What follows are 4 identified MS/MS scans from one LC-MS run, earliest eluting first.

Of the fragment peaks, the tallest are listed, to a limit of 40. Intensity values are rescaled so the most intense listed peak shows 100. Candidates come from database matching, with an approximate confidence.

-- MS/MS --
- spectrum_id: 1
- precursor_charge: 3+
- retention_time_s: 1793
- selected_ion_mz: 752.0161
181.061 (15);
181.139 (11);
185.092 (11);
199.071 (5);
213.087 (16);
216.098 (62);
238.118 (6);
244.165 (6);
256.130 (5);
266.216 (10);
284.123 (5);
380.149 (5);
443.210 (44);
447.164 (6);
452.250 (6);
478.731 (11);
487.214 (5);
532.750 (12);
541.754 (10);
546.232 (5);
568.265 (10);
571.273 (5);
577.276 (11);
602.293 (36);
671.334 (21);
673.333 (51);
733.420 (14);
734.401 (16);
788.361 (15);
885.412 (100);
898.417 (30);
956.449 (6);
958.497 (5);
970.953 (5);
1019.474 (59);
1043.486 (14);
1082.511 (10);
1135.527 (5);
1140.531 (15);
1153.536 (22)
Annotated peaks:
ion	m/z
y2	244.17
y5	602.29
y6	673.33
y7	788.36
y8	885.41
y8^2	443.21
y9	956.45
y9^2	478.73
y10	1043.49
y11	1140.53
y18^2	970.95
y19^2	1019.47
b2	216.10
b2-17	199.07
internal SP	185.09
internal PD	213.09
internal PSA-18	238.12
internal PSA	256.13
internal APD	284.12
internal PPEK	452.25
Plausible peptides:
1. SQPPEKTEESPSAPDAPTC(cam)PK via the M+1 peak - 90%
From protein: Procollagen C-endopeptidase enhancer 1 (PCOLCE, Q15113); Precursor neutral mass: 2253.026 Da (M+1 peak); Residues the ladder does not order: S1-Q2, P4-S10, P17-C19, P20-K21

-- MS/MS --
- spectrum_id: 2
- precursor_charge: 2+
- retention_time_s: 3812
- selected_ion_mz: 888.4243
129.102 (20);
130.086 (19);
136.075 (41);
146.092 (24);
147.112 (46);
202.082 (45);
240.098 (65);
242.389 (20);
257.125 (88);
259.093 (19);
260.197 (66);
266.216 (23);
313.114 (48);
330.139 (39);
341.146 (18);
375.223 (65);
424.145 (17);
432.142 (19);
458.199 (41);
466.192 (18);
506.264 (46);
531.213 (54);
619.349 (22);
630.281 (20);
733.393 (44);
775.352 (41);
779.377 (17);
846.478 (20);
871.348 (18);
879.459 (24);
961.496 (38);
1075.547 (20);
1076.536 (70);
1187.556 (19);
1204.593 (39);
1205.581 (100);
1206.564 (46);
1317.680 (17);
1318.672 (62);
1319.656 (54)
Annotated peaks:
ion	m/z
y1	147.11
y2	260.20
y3	375.22
y4	506.26
y5	619.35
y6	733.39
y7	846.48
y8	961.50
y9	1076.54
y10	1205.58
y11	1318.67
b2	202.08
b3	330.14
b4	458.20
y1-18	129.10
y1-17	130.09
y10-18	1187.56
y13-17^2	779.38
b3-17	313.11
internal QQ	257.13
Plausible peptides:
1. SNQQLEN(deam)DLNLMDIK - 95%
From protein: Ras GTPase-activating-like protein IQGAP1 (IQGAP1, P46940); Precursor neutral mass: 1774.834 Da; Residues the ladder does not order: S1-N2

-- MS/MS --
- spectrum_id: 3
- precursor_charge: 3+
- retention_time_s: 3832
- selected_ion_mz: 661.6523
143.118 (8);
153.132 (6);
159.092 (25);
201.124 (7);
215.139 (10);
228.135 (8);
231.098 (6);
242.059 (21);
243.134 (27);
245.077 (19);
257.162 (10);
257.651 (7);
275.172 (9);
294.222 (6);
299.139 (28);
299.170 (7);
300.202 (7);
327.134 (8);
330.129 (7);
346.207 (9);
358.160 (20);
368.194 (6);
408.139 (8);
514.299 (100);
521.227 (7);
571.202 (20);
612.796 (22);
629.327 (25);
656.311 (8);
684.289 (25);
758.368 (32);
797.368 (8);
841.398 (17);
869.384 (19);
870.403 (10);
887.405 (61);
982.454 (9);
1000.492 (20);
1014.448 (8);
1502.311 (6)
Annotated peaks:
ion	m/z
y2	275.17
y3	346.21
y5	514.30
y5^2	257.65
y6	629.33
y7	758.37
y8	887.41
y9	1000.49
b2	327.13
b4	571.20
b5	684.29
b6	797.37
b8	982.45
y2-18	257.16
y8-18	869.38
a2	299.14
internal EI-28	215.14
internal IN	228.14
internal EI	243.13
internal DE	245.08
internal INA	299.17
internal DEI	358.16
internal PAAQ	368.19
internal YDE	408.14
internal YDEI	521.23
Plausible peptides:
1. YYDEIINALEEDPAAQK via the M+1 peak - 90%
From protein: Plexin-B2 (PLXNB2, O15031); Precursor neutral mass: 1981.935 Da (M+1 peak); Residues the ladder does not order: D3-E4, N7-A8, P13-A14, Q16-K17

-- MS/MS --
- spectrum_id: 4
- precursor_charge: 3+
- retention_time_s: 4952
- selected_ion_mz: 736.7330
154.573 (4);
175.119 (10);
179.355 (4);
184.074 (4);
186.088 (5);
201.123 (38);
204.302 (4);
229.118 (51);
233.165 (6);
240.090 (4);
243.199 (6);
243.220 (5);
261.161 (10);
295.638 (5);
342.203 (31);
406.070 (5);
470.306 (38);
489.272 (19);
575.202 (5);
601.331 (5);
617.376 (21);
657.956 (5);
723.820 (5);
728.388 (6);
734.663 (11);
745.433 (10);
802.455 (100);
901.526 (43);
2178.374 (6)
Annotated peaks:
ion	m/z
y1	175.12
y4	470.31
y5	617.38
y6	745.43
y7	802.46
y8	901.53
b2	229.12
b3	342.20
b4	489.27
a2	201.12
internal AN	186.09
internal LF-28	233.17
internal LF	261.16
Plausible peptides:
1. DILFLFDGSANLVGQFPVVR via the M+1 peak - 90%
From protein: Collagen alpha-3(VI) chain (COL6A3, P12111); Precursor neutral mass: 2207.177 Da (M+1 peak); Residues the ladder does not order: D1-I2, L5-L12, P17-V19

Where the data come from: The sample was sourced from Homo sapiens. Steady-state SILAC comparison of autophagy-deficient (Atg5 knockout) and wild-type primary human fibroblasts. Heavy-labeled wild-type cells with vector were mixed 1:1 with unlabeled Atg5-/- cells from quiescent cultures, then fractionated and analyzed by LC-MS/MS. Lysis, acetone precipitation, two-step trypsin digestion, high-pH fractionation into 8 fractions, nano-LC (3 h gradient, C18) on an Orbitrap mass spectrometer, MaxQuant SILAC quantification. Experimental condition: run type: fraction series; material: primary fibroblasts, quiescent; genotype: mixed 1:1: Atg5 knockout and wild type with vector; method: SILAC 13C6 Arg/Lys heavy (wild type) vs light (Atg5-/-), high-pH fractionation, Q Exactive; silac mix: heavy wild type plus vector, light Atg5-/-; fraction: fraction 2. The sample was digested using trypsin. MS/MS fragmentation: HCD.